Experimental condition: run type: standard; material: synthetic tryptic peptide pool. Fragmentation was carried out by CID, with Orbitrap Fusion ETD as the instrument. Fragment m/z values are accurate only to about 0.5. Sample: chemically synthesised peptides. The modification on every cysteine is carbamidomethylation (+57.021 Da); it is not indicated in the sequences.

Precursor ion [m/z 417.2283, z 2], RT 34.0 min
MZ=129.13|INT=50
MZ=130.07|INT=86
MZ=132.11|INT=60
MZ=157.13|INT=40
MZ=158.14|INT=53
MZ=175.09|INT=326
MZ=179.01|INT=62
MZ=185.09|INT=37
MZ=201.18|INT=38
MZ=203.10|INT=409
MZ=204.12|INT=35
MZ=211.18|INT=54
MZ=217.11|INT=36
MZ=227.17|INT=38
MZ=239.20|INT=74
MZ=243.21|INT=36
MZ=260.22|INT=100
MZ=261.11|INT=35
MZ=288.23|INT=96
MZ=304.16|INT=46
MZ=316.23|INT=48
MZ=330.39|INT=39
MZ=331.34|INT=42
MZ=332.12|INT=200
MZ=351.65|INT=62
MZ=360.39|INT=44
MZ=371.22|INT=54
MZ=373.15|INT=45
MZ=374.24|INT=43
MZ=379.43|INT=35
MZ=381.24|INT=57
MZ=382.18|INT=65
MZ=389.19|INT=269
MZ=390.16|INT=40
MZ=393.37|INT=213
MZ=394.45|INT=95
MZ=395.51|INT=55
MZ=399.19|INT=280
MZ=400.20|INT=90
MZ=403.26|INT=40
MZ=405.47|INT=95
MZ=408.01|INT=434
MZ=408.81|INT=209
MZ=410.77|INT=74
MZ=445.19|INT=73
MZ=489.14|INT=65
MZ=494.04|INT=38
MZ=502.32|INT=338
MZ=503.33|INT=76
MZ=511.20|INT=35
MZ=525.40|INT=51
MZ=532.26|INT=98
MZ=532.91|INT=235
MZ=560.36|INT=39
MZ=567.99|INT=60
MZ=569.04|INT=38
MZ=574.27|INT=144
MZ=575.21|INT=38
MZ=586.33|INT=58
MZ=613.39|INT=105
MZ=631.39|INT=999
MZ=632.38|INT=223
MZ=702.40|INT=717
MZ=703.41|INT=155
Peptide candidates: {"MAELEKL": "98%"}
Modified residues: none
Theoretical neutral mass: 832.4364 Da
Bond coverage: 6 of 6
Observed mass: 832.442 Da
Peak annotations: 132.11 (y(1)), 175.09 (a(2)), 185.09 (b(2)-H2O), 203.10 (b(2)), 260.22 (y(2)), 304.16 (a(3)), 332.12 (b(3)), 371.22 (y(3)-H2O), 389.19 (y(3)), 390.16 (y(3)+i), 408.01 (parent-H2O²⁺), 445.19 (b(4)), 502.32 (y(4)), 503.33 (y(4)+i), 574.27 (b(5)), 575.21 (b(5)+i), 613.39 (y(5)-H2O), 631.39 (y(5)), 632.38 (y(5)+i), 702.40 (y(6)), 703.41 (y(6)+i)